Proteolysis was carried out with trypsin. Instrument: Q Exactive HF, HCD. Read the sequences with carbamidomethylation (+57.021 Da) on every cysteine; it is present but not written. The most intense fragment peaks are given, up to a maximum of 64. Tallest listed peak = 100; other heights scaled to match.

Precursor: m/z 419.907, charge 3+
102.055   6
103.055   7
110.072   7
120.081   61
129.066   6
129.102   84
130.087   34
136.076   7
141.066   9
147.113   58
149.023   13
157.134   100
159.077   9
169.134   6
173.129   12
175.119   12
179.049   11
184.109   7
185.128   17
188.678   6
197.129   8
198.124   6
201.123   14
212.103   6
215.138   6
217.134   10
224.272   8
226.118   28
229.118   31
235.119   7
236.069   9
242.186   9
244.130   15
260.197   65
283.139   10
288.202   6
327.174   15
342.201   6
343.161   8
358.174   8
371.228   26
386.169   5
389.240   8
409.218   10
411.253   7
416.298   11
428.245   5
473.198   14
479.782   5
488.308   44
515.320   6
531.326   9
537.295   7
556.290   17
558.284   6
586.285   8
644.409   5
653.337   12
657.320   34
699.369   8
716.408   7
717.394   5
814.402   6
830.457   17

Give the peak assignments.
y(1)	147.11
y(2)	260.20
y(3)	389.24
y(4)	488.31
y(7)	830.46
y(8)^2	479.78
y(9)^2	537.30
b(2)	185.13
b(6)	657.32
y(1)-18	129.10
y(1)-17	130.09
y(2)-18	242.19
y(3)-18	371.23
a(2)	157.13
int(LD-28)	201.12
int(LD)	229.12
int(DK)	244.13
int(IVE)	342.20
int(NDI)	343.16
int(DKN)	358.17
int(DKND)	473.20
imm(E)	102.06

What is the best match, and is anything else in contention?
ALDKNDIVEIK
Probability correct: 99%